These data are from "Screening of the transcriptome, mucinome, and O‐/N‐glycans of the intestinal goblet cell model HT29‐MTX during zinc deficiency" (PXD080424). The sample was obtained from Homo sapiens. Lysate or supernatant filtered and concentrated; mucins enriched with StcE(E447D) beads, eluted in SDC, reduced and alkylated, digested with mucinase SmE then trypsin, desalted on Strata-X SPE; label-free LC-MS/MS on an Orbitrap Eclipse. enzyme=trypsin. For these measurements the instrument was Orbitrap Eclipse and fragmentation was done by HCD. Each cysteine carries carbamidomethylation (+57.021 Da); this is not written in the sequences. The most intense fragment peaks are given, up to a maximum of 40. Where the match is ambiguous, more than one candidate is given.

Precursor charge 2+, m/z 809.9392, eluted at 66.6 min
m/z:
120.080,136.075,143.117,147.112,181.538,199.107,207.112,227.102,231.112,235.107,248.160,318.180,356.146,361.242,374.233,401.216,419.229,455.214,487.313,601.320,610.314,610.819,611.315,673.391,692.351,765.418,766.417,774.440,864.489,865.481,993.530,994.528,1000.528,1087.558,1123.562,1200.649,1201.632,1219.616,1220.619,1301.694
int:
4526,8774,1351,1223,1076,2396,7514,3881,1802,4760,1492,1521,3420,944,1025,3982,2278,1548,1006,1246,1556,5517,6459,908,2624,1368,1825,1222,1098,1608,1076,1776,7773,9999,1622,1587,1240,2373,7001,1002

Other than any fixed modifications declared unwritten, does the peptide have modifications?
The answer is no.

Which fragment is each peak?
  147.112 y1 +K
  374.233 y3 +QV
  673.391 y6 +GEI
  774.440 y7 +T
  1000.528 y9 +PE
  1087.558 y10 +S
  1200.649 y11 +I
  1301.694 y12 +T
  318.180 b3 +GLF
  419.229 b4 +T
  401.216 b4-H2O
  143.117 a2
  120.080 F immonium

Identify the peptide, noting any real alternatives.
GLFTISPETGEIQVK, probability 99%
Likely co-fragmented peptide: SFYPEEVSSMVLTK, 2+, precursor 808.90. Ions: b2 235.107, y2 248.160, y3 361.242, y7 765.418, y8 864.489, y9 993.530, y11 1219.616